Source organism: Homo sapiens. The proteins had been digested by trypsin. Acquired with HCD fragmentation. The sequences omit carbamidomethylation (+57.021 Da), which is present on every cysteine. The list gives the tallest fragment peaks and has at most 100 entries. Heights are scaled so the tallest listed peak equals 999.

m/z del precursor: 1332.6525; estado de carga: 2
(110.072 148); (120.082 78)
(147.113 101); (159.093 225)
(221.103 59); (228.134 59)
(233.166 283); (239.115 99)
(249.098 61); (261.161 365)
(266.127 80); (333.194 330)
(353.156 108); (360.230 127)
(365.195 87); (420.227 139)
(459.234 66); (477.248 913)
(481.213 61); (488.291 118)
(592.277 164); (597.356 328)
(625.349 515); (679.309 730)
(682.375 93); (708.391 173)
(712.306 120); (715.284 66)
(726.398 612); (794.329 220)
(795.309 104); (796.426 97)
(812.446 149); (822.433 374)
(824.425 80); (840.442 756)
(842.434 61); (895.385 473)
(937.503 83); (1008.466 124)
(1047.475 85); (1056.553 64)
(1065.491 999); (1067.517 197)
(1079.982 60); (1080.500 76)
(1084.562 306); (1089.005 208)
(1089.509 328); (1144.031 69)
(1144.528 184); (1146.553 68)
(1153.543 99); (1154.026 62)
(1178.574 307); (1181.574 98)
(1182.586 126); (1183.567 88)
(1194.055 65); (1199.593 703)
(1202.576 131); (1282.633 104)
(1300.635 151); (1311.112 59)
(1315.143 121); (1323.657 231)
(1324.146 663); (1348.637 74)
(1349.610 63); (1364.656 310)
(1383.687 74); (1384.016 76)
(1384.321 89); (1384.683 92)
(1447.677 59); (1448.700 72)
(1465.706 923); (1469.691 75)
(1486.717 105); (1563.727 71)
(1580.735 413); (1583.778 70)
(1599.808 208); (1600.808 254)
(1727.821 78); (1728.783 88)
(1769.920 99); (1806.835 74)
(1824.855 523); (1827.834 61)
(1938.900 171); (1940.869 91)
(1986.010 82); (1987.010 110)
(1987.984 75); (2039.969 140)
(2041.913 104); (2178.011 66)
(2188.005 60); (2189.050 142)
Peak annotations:
y1 +K 147.113
y2 +W 333.194
y3 +S 420.227
y4 +G 477.248
y5 +D 592.277
y6 +S 679.309
y7 +D 794.329
y8 +T 895.385
y9 +L 1008.466
y10 +G 1065.491
y11 +I 1178.574
y12 +W 1364.656
y13 +T 1465.706
y14 +N(deam) 1580.735
y16 +PF 1824.855
y17 +N 1938.900
y19++ +HT 1089.005
y21++ +VQ 1202.576
b2 +FI 261.161
b3 +V 360.230
b4 +Q 488.291
b5 +H 625.349
b6 +T 726.398
b7 +N 840.442
b8 +P 937.503
b9 +F 1084.562
b10 +N(deam) 1199.593
b11 +T 1300.635
b12 +W 1486.717
b13 +I 1599.808
b15 +GL 1769.920
y4-H2O 459.234
y10-H2O 1047.475
y16-H2O 1806.835
y19-NH3++ 1080.500
y20-H2O++ 1144.031
y20-NH3++ 1144.528
y21-NH3++ 1194.055
b6-H2O 708.391
b7-H2O 822.433
b10-H2O 1181.574
b11-H2O 1282.633
b12-NH3 1469.691
a2 233.166
a5 597.356
a7 812.446
precursor-NH3++ 1324.146
int HT-H2O 221.103
int VQ 228.134
int HT 239.115
int QH 266.127
int HTN 353.156
int VQH 365.195
Imm-H 110.072
Imm-F 120.082
Imm-W 159.093
y19++ M+1 1089.509
b10-H2O M+1 1182.586
b13 M+1 1600.808
Suggested sequence: FIVQHTNPFN(deam)TWIGLTDSDGSWK, almost certain, 99%
Mods: deamidation on N10 | Molecular formula: C123H174N30O37 | Monoisotopic mass: 2663.2656 Da | Matched intensity: 81% | From protein: Asialoglycoprotein receptor 2 (ASGR2, P07307) | Precursor neutral mass: 2663.290 Da